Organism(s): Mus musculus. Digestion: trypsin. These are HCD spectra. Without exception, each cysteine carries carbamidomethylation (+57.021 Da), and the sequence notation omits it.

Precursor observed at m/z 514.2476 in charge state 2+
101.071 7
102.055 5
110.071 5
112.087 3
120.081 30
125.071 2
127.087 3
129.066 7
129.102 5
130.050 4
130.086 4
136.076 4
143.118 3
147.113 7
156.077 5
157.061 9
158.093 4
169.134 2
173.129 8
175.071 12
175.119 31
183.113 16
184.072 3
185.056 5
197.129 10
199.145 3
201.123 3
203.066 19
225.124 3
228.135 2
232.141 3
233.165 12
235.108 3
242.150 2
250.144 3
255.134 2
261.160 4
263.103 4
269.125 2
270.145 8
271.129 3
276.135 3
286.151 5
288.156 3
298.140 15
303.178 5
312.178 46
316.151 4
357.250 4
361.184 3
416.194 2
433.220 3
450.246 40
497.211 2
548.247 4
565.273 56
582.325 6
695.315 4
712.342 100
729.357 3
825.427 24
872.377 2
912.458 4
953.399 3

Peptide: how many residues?
Residues: 8.

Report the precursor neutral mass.
Taking the proton mass 1.00728 off the m/z and then multiplying by 2 gives 1026.481 Da.

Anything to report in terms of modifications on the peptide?
Yes - deamidation on N1.

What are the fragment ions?
y1 +R = 175.119, y2 +Q = 303.178, y3 +F = 450.246, y4 +D = 565.273, y5 +F = 712.342, y6 +L = 825.427, y7 +S = 912.458, b2 +N[+0.9840]S = 203.066, b3 +L = 316.151, y1-17 = 158.093, y2-17 = 286.151, y3-17 = 433.220, y4-17 = 548.247, y5-17 = 695.315, b2-18 = 185.056, b3-18 = 298.140, a2 = 175.071, a3 = 288.156, int(SL-28) = 173.129, int(SL-18) = 183.113, int(SL) = 201.123, int(LF-28) = 233.165, int(FD-28) = 235.108, int(LF) = 261.160, int(FD) = 263.103, int(FQ) = 276.135, Imm-Q = 101.071, Imm-R-17 = 112.087, Imm-F = 120.081

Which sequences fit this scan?
1. N[+0.9840]SLFDFQR [0.99]

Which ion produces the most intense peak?
The m/z 712.342 peak is y5, meaning the last 5 residues (FDFQR), charge 1+.

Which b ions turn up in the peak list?
b2 and b3.

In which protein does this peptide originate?
Fibrinogen alpha chain (Fga, E9PV24), residues 91 to 98.